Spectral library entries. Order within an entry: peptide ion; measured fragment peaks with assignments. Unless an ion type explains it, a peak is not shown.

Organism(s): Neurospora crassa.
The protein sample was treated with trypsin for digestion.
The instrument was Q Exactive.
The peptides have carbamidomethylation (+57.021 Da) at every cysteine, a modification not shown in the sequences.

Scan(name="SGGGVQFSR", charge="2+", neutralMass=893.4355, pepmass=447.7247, peakList=[(101.0710,28,"immonium Q"),(112.0870,15,"immonium R-NH3"),(117.0660,25,"a2+"),(120.0810,37,"immonium F"),(145.0610,42,"b2+"),(158.0920,28,"y1-NH3+"),(175.1190,100,"y1+"),(184.0730,10,"b3-H2O+"),(202.0840,13,"b3+"),(231.1110,11,"a4+"),(245.1240,11,"y2-NH3+"),(259.1040,22,"b4+"),(260.1390,8,"y4-H2O++"),(262.1510,27,"y2+"),(271.1410,9,"int GGGV"),(409.2200,33,"y3+"),(519.2670,12,"y4-H2O+"),(520.2540,18,"y4-NH3+"),(537.2790,61,"y4+"),(636.3490,11,"y5+"),(693.3630,15,"y6+"),(750.3900,24,"y7+"),(807.4090,10,"y8+")])
Match confidence: confident

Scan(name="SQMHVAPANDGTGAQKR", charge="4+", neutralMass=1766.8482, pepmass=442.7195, peakList=[(101.0710,6,"immonium Q"),(110.0720,100,"immonium H"),(175.1190,75,"y1+"),(216.0970,16,"b2+"),(240.1340,7,"int APA"),(280.1690,7,"y5++"),(283.1410,13,"int PAN"),(303.2130,25,"y2+"),(359.2020,18,"y7++"),(368.1730,12,"int MHV"),(431.2710,13,"y3+"),(456.2030,15,"a4+"),(484.1980,23,"b4+"),(555.2720,12,"a5+"),(557.7840,7,"y11++"),(559.3320,44,"y5+"),(583.2630,12,"b5+"),(654.2980,20,"b6+"),(660.3710,12,"y6+"),(717.4000,40,"y7+"),(832.4210,18,"y8+"),(946.4640,6,"y9+")])
Match confidence: confident

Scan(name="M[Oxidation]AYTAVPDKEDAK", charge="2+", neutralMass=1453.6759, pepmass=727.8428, peakList=[(129.1020,100,"y1-H2O+"),(130.0860,12,"y1-NH3+"),(136.0760,52,"immonium Y"),(147.1130,28,"y1+"),(155.0810,9,"b2-CH4SO+"),(191.0850,44,"a2+"),(218.1490,15,"y2+"),(219.0800,40,"b2+"),(318.1450,15,"b3-CH4SO+"),(341.1820,14,"int PDK"),(382.1420,30,"b3+"),(462.2180,9,"y4+"),(465.1790,8,"b4-H2O+"),(470.2250,11,"int PDKE"),(590.3110,32,"y5+"),(784.3820,10,"y7-H2O+"),(802.3910,86,"y7+"),(901.4530,12,"y8+"),(1073.5540,10,"y10+")])
Match confidence: confident